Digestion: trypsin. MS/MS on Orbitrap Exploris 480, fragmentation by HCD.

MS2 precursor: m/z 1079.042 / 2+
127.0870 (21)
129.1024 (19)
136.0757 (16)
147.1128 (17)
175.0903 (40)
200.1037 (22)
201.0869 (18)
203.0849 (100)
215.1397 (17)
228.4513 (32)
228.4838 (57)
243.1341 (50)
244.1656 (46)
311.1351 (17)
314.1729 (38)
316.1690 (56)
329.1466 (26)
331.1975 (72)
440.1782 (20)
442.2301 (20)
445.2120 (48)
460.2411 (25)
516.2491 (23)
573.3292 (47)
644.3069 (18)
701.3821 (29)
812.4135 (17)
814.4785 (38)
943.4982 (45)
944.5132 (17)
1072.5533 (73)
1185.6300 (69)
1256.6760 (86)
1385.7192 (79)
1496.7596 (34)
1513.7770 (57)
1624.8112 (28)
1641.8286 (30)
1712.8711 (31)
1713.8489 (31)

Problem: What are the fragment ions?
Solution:
  147.1128 y1+
  244.1656 y2+
  331.1975 y3+
  460.2411 y4+
  573.3292 y5+
  701.3821 y6+
  1072.5533 y9+
  1185.6300 y10+
  1256.6760 y11+
  1385.7192 y12+
  1513.7770 y13+
  1641.8286 y14+
  1712.8711 y15+
  203.0849 b2+
  316.1690 b3+
  445.2120 b4+
  516.2491 b5+
  644.3069 b6+
  129.1024 y1-H2O+
  314.1729 y3-NH3+
  442.2301 y4-H2O+
  1496.7596 y13-NH3+
  1624.8112 y14-NH3+
  812.4135 y14-H2O++
  175.0903 a2+
  200.1037 int. AQ
  201.0869 int. EA
  215.1397 int. LE-CO
  243.1341 int. LE
  311.1351 int. EAQ-H2O
  329.1466 int. EAQ

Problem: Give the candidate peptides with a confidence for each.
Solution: AMLEAQQEALEELQLESPK (very high)

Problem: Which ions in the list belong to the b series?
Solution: b2, b3, b4, b5 and b6.

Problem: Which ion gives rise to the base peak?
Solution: That peak, m/z 203.0849, is b2+: the first 2 residues (AM), charge 1+.

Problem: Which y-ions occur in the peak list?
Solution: y1, y2, y3, y4, y5, y6, y9, y10, y11, y12, y13, y14 and y15.